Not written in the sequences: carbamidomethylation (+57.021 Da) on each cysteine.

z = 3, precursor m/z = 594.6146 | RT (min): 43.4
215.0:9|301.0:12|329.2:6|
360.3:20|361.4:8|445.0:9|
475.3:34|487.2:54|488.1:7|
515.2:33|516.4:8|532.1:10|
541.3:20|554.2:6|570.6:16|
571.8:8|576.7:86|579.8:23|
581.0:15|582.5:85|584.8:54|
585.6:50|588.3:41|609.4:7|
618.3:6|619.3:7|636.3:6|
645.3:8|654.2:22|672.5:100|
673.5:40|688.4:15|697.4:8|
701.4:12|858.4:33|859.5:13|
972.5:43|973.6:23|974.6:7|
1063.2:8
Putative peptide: ETSAGTGDFNTLLDNAR (prob. 0.90)
Mods: none
Theoretical neutral mass: 1780.8228 Da
Precursor mass error: -0.4 ppm
Explained intensity: 21%
Annotation:
mz,ion
588.3,y5
475.3,y4
654.2,b13^2+
360.3,y3 or b8^2+
541.3,b11^2+
688.4,y13-18^2+
701.4,y6
532.1,y9^2+ or b11-18^2+
697.4,y13^2+
645.3,b13-18^2+
609.4,y11-18^2+
618.3,y11^2+

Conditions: Species: Verticillium longisporum. The sample: strain: Vl43; material: culture supernatant (exoproteome); medium: simulated xylem medium; time: 4 days in test medium after 4 days pre-culture. enzyme=trypsin. Fragment spectra were generated by CID and measured on LTQ Orbitrap Velos. MS2 resolution: low (0.5 m/z tolerance).